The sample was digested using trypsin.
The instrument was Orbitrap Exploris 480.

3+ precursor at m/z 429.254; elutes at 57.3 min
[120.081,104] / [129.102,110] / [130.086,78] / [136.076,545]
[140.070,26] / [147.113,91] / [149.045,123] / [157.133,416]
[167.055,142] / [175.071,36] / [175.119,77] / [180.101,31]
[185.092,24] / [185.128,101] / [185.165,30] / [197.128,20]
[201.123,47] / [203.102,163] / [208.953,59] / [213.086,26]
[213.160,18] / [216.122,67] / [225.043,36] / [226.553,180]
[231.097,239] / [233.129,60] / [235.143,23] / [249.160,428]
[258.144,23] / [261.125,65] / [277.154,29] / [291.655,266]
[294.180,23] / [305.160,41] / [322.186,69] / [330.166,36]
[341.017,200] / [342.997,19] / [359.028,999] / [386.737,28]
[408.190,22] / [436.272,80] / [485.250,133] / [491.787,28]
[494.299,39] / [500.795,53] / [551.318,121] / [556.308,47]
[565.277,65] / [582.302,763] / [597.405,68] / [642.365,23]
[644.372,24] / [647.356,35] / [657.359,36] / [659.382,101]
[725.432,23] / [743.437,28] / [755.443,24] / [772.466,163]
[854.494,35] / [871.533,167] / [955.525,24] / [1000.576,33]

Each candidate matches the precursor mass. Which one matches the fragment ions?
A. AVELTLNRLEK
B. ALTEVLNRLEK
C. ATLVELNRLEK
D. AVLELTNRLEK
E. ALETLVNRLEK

It's B: ALTEVLNRLEK. b and y ions matched: 4 for A, 10 for B, 6 for C, 2 for D and 6 for E.

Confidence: confident, 99%
Marked peaks: y1 147.11, y5 659.38, y6 772.47, y6^2 386.74, y7 871.53, y7^2 436.27, y8 1000.58, y8^2 500.80, y9^2 551.32, b2 185.13, y1-18 129.10, y1-17 130.09, y2-18 258.14, y6-17 755.44, y8-18^2 491.79, a2 157.13, internal-TEV 330.17